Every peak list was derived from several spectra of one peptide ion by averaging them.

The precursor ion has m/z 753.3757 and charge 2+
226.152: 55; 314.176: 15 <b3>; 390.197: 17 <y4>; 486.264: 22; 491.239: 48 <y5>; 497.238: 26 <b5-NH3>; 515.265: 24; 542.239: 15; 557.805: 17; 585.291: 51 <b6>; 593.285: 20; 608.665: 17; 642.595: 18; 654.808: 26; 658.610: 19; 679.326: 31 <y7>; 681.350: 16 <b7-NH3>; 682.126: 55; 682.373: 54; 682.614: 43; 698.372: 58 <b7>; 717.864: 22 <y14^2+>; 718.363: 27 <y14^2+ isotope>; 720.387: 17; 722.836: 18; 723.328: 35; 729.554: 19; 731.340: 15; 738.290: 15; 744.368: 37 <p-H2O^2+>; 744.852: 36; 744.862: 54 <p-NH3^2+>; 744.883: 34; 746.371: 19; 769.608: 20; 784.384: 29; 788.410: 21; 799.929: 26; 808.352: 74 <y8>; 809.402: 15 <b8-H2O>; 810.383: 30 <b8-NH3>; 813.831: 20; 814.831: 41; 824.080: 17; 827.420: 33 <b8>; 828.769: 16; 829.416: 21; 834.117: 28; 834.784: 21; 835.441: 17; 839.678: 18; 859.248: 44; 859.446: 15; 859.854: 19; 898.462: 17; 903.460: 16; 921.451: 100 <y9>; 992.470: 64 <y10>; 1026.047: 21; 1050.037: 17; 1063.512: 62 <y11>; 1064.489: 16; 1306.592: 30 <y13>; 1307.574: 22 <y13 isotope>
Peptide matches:
1) AKNEAALESTTDAGK (99%)
Molecular formula: C61H104N18O26
Monoisotopic mass: 1504.7369 Da
Matched intensity: 44%
Bonds covered: 10 of 14
Order taken from the database: S9-T10, D12-K15

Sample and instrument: The material is from Zea mays. The method of fragmentation was CID.